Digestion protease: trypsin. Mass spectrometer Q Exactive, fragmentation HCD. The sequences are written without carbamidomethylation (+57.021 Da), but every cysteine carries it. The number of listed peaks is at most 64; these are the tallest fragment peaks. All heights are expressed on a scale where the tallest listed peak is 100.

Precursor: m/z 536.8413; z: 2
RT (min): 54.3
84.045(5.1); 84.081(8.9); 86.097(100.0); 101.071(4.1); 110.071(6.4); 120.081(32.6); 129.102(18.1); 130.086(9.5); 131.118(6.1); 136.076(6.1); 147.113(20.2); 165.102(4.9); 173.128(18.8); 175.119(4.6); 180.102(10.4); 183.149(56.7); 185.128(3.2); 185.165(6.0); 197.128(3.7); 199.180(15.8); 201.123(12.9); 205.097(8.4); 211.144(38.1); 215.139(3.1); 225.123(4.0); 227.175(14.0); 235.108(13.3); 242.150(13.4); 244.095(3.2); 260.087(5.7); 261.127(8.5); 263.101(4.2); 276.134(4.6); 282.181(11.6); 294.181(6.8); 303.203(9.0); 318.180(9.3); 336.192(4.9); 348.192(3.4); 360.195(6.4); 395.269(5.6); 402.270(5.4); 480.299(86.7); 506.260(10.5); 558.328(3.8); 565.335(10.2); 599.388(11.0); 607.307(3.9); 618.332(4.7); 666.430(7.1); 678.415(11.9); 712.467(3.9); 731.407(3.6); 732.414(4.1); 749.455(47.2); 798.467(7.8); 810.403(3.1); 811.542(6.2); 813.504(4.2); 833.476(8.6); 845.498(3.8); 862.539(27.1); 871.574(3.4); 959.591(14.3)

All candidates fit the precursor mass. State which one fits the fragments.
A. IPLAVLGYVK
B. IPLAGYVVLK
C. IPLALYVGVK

C - IPLALYVGVK. A count of matched b and y ions gives 8 for A, 8 for B and 11 for C.

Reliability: confident
Explained peaks: 86.097 [Imm-L/I] | 480.299 [y9^2] | 183.149 [a2] | 749.455 [y7] | 211.144 [b2] | 862.539 [y8] | 147.113 [y1] | 129.102 [y1-H2O] | 959.591 [y9] | 678.415 [y6] | 282.181 [internal PLA] | 565.335 [y5] | 130.086 [y1-NH3] | 303.203 [y3] | 84.081 [Imm-K-NH3] | 136.076 [Imm-Y] | 395.269 [b4] | 402.270 [y4] | 558.328 [internal PLALY] | 348.192 [internal ALY] | 185.128 [internal LA]